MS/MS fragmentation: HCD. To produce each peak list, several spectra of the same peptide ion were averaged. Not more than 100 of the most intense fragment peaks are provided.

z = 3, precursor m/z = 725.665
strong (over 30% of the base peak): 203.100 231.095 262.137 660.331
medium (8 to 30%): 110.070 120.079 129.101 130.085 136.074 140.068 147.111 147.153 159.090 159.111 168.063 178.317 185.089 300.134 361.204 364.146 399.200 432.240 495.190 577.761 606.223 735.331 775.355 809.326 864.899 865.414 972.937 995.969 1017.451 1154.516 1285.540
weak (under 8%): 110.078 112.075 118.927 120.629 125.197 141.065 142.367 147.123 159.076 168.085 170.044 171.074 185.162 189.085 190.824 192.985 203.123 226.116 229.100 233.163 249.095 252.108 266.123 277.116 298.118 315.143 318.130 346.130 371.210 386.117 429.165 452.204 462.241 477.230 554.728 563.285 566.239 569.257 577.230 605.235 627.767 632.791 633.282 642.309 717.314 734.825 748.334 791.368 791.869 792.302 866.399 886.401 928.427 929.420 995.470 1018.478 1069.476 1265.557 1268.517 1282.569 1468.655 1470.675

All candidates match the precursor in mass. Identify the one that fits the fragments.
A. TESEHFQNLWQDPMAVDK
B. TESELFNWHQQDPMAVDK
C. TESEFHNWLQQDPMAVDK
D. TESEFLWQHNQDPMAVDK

Selected: D, TESEFLWQHNQDPMAVDK. Matching the b and y ions to the spectrum gives 13 for A, 15 for B, 14 for C and 20 for D.

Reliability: confident
What each peak is:
- 110.070: immonium H
- 120.079: immonium F
- 129.101: y1-H2O
- 130.085: y1-NH3
- 147.111: y1
- 159.090: immonium W
- 203.100: a2
- 229.100: internal PM
- 231.095: b2
- 252.108: internal HN
- 262.137: y2
- 266.123: internal QH
- 277.116: internal EF
- 300.134: internal PMA
- 315.143: internal WQ
- 318.130: b3
- 346.130: internal SEF-H2O
- 361.204: y3
- 364.146: internal SEF
- 399.200: internal PMAV
- 432.240: y4
- 452.204: y8++
- 477.230: internal SEFL
- 495.190: internal HNQD
- 563.285: y5
- 566.239: internal WQHN
- 577.761: y10++
- 627.767: b10-H2O++
- 632.791: y11-H2O++
- 633.282: y11-NH3++
- 660.331: y6
- 734.825: y12++
- 735.331: y12++ isotope
- 775.355: y7
- 791.368: y13++
- 791.869: y13++ isotope
- 864.899: y14++
- 865.414: y14++ isotope
- 929.420: y15++
- 972.937: y16++
- 1017.451: y9
- 1154.516: y10
- 1265.557: y11-NH3
- 1282.569: y11
- 1468.655: y12